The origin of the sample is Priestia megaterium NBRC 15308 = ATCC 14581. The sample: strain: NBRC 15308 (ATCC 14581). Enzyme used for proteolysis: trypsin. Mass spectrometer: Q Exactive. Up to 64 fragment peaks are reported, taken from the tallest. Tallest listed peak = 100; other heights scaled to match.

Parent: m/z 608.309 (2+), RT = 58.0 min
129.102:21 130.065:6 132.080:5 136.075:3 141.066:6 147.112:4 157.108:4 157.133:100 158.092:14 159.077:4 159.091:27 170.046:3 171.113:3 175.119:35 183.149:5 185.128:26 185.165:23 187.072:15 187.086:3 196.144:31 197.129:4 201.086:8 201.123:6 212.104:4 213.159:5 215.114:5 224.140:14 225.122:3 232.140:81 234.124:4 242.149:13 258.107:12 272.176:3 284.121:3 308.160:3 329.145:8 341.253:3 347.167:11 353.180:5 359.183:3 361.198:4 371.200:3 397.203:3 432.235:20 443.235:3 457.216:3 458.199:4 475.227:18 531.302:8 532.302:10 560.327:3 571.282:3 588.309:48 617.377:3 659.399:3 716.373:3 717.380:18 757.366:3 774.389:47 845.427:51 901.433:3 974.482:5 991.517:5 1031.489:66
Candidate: AIGEAWLQDGR (high, 99%)
Modified residues: none
Explained intensity: 71%
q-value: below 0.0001
Source protein: Aldehyde dehydrogenase (BG04_995, A0A0B6AXH8)
Species: Priestia megaterium
Peak identities:
129.102 21 ?
130.065 6 ?
132.080 5 ?
136.075 3 ?
141.066 6 ?
147.112 4 ?
157.108 4 y1-H2O
157.133 100 a2
158.092 14 y1-NH3
159.077 4 int(GE-CO)
159.091 27 imm. W
170.046 3 ?
171.113 3 int(IG)
175.119 35 y1
183.149 5 ?
185.128 26 b2
185.165 23 ?
187.072 15 int(GE)
187.086 3 ?
196.144 31 ?
197.129 4 ?
201.086 8 int(EA)
201.123 6 ?
212.104 4 ?
213.159 5 ?
215.114 5 y2-NH3
224.140 14 b3-H2O
225.122 3 ?
232.140 81 y2
234.124 4 ?
242.149 13 b3
258.107 12 int(GEA)
272.176 3 ?
284.121 3 ?
308.160 3 ?
329.145 8 ?
341.253 3 ?
347.167 11 y3
353.180 5 b4-H2O
359.183 3 ?
361.198 4 ?
371.200 3 ?
397.203 3 ?
432.235 20 ?
443.235 3 ?
457.216 3 y4-H2O
458.199 4 y4-NH3
475.227 18 y4
531.302 8 ?
532.302 10 ?
560.327 3 ?
571.282 3 y5-NH3
588.309 48 y5
617.377 3 ?
659.399 3 ?
716.373 3 ?
717.380 18 ?
757.366 3 y6-NH3
774.389 47 y6
845.427 51 y7
901.433 3 ?
974.482 5 ?
991.517 5 ?
1031.489 66 y9